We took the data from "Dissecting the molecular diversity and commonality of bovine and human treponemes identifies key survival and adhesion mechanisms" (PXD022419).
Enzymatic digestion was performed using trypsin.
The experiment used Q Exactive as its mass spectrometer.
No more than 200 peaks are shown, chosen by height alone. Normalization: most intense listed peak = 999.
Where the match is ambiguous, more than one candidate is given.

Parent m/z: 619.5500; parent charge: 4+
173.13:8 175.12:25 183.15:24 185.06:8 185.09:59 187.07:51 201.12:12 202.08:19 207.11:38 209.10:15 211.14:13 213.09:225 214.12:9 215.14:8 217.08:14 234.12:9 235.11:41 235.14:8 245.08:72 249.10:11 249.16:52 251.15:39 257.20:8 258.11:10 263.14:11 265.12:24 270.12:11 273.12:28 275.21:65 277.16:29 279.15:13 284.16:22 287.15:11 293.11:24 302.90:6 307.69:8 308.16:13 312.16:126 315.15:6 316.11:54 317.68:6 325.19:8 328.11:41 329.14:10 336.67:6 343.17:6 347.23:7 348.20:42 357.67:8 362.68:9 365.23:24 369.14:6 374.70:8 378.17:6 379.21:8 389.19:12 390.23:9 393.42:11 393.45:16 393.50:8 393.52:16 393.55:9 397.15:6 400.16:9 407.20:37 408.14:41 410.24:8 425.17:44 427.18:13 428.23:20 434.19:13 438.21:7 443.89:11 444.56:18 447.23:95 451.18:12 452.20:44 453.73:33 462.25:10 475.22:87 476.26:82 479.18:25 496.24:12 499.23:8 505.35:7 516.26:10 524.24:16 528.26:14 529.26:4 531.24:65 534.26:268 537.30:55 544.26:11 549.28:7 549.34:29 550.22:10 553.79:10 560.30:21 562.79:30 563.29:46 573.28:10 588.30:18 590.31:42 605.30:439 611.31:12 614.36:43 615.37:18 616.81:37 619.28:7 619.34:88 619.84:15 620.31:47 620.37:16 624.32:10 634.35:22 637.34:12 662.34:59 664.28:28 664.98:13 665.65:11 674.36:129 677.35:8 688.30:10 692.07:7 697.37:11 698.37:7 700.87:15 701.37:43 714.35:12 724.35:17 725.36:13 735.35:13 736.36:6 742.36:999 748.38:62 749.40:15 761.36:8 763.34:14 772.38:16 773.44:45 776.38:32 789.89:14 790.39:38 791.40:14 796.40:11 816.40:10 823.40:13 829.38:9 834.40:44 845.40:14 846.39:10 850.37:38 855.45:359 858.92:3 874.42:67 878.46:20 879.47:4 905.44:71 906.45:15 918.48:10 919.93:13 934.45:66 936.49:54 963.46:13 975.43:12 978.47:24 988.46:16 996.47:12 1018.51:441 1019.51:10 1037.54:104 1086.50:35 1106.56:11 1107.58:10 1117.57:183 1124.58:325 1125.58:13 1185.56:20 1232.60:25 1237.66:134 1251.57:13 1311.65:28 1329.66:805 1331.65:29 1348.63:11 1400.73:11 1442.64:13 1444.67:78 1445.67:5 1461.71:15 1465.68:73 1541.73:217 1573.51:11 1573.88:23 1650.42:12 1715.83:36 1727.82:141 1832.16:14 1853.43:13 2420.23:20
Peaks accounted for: 175.12 = y(1)+, 183.15 = internal-PI-CO, 185.09 = internal-PD-CO, 202.08 = internal-SN, 209.10 = internal-HA, 211.14 = internal-PI, 213.09 = internal-PD, 235.14 = internal-VY-CO, 249.16 = internal-YI-CO, 251.15 = internal-IH, 263.14 = internal-VY, 273.12 = b(3)+, 277.16 = internal-YI, 287.15 = internal-QW-CO, 312.16 = internal-PDV, 315.15 = internal-QW, 325.19 = internal-NPI, 328.11 = internal-DPD, 343.17 = y(3)-NH3+, 348.20 = internal-PIH, 362.68 = y(7)-H2O++, 378.17 = internal-DVY, 379.21 = internal-IHQ, 425.17 = internal-PDPD, 427.18 = internal-DPDV, 428.23 = y(8)++, 443.89 = y(12)+++, 447.23 = y(4)+, 452.20 = internal-HQW, 462.25 = internal-NPIH, 475.22 = internal-PDVY, 476.26 = internal-PIHQ, 516.26 = b(9)++, 524.24 = internal-PDPDV, 534.26 = y(5)+, 588.30 = internal-PDVYI, 605.30 = y(6)+, 616.81 = y(11)++, 662.34 = internal-PIHQW, 664.98 = y(17)+++, 724.35 = y(7)-H2O+, 725.36 = y(7)-H2O+ 13C, 742.36 = y(7)+, 748.38 = b(7)+, 855.45 = y(8)+, 919.93 = y(16)-NH3++, 934.45 = b(8)+, 988.46 = y(17)-NH3++, 1018.51 = y(9)+, 1019.51 = y(9)+ 13C, 1117.57 = y(10)+, 1232.60 = y(11)+, 1311.65 = y(12)-H2O+, 1329.66 = y(12)+, 1444.67 = y(13)+, 1445.67 = y(13)+ 13C, 1541.73 = y(14)+, 1715.83 = b(15)-H2O+, 1727.82 = y(15)+
Call: ASNPIHQWPDPDVYIHASSGQR, probability 0.99
PTMs: none
Formula: C109H159N33O34
Monoisotopic mass: 2474.1727 Da
Mass error: -0.7 ppm
Backbone bonds with an ion: 15 of 21
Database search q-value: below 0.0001
Precursor neutral mass: 2474.171 Da
Another precursor seems to contribute: AAADEYISTYVHFDKK (3+), giving 214.12 = b(3)+, 275.21 = y(2)+, 329.14 = b(4)+, 390.23 = y(3)+, 537.30 = y(4)+, 674.36 = y(5)+, 773.44 = y(6)+, 936.49 = y(7)+, 1037.54 = y(8)+, 1124.58 = y(9)+, 1237.66 = y(10)+, 1400.73 = y(11)+